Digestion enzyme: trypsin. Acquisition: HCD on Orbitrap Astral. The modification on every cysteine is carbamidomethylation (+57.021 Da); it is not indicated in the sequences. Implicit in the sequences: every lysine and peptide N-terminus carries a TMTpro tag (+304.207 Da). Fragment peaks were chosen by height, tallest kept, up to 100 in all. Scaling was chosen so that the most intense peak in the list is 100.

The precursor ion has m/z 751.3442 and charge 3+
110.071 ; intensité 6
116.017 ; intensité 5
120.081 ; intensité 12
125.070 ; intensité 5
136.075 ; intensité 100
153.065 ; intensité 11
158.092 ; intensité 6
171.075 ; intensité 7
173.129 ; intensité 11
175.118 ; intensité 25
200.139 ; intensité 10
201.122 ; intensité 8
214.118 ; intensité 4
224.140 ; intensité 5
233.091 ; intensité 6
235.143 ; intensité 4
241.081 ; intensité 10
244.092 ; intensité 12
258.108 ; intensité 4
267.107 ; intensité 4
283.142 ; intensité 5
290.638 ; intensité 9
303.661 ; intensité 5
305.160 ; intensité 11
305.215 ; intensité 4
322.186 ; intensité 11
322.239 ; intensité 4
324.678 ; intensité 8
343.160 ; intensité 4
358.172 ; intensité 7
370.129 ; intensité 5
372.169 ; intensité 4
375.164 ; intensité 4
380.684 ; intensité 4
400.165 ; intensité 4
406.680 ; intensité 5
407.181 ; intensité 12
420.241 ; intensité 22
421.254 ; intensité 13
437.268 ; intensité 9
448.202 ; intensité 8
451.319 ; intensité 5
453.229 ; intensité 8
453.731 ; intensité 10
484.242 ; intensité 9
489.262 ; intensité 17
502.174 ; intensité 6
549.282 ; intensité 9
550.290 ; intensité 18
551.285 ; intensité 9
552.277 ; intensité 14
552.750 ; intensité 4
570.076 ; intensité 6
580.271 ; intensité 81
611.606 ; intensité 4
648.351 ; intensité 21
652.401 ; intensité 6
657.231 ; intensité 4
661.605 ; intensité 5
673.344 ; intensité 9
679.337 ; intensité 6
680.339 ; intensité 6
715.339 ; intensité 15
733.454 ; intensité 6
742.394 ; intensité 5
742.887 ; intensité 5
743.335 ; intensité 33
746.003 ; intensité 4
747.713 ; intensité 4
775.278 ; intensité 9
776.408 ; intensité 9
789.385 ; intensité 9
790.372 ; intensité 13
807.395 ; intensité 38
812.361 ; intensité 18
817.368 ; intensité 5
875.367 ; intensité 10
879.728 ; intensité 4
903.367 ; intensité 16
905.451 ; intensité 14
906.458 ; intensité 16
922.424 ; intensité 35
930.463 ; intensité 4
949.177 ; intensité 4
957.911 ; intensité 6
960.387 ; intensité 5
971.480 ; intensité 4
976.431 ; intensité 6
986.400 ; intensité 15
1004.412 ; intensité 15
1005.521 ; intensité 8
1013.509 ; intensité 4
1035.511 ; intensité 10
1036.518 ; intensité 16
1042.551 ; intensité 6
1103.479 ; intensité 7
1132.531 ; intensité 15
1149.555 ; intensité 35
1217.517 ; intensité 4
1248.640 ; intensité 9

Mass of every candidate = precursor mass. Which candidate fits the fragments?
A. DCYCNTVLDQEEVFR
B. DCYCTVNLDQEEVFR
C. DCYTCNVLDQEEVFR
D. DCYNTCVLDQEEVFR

Option B: DCYCTVNLDQEEVFR.

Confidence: high, 99%
Fragment matches:
- imm. F, 120.081
- imm. Y, 136.075
- y1-NH3, 158.092
- int. TV-CO, 173.129
- y1, 175.118
- int. TV, 201.122
- int. VN, 214.118
- int. DQ, 244.092
- int. QE, 258.108
- y2-NH3, 305.160
- cleaved tag, 305.215
- y2, 322.186
- int. NLD, 343.160
- b1, 420.241
- y3, 421.254
- int. DQEE, 502.174
- y4, 550.290
- a2, 552.277
- b2, 580.271
- y14+++, 611.606
- y5, 679.337
- a3, 715.339
- b3, 743.335
- y6-H2O, 789.385
- y6-NH3, 790.372
- y6, 807.395
- a4, 875.367
- b4, 903.367
- y7, 922.424
- b5-H2O, 986.400
- b5, 1004.412
- y8, 1035.511
- b6, 1103.479
- y9-NH3, 1132.531
- y9, 1149.555
- b7, 1217.517
- y10, 1248.640